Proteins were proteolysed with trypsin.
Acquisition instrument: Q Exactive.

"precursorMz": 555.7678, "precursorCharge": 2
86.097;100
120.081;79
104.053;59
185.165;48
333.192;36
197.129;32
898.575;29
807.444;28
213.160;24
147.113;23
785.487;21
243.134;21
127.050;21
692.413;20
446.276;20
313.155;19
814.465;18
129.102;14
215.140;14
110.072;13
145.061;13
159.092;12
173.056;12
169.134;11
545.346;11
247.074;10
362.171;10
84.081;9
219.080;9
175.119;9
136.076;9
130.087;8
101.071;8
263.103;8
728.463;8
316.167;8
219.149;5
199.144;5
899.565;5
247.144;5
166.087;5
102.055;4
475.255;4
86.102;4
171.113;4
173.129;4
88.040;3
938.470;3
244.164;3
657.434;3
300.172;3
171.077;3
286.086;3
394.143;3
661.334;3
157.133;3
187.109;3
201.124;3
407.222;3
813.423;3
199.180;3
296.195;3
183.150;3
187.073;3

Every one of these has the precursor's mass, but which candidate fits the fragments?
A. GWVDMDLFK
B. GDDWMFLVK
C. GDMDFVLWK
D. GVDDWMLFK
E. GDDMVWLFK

Candidate C. The b and y ion matches total 1 for A, 3 for B, 8 for C, 1 for D and 4 for E.

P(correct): 99%
Explained peaks: 84.081 = immonium K-NH3, 86.097 = immonium L/I, 88.040 = immonium D, 104.053 = immonium M, 120.081 = immonium F, 129.102 = y(1)-H2O, 130.087 = y(1)-NH3, 145.061 = a(2), 147.113 = y(1), 159.092 = immonium W, 173.056 = b(2), 185.165 = internal-VL-CO, 213.160 = internal-VL, 219.080 = internal-DM-CO, 219.149 = internal-FV-CO, 247.074 = internal-DM, 247.144 = internal-FV, 263.103 = internal-DF, 286.086 = b(3)-H2O, 300.172 = internal-LW, 316.167 = y(2)-NH3, 333.192 = y(2), 362.171 = internal-DFV, 394.143 = internal-MDF, 446.276 = y(3), 475.255 = internal-DFVL, 545.346 = y(4), 692.413 = y(5), 807.444 = y(6), 938.470 = y(7)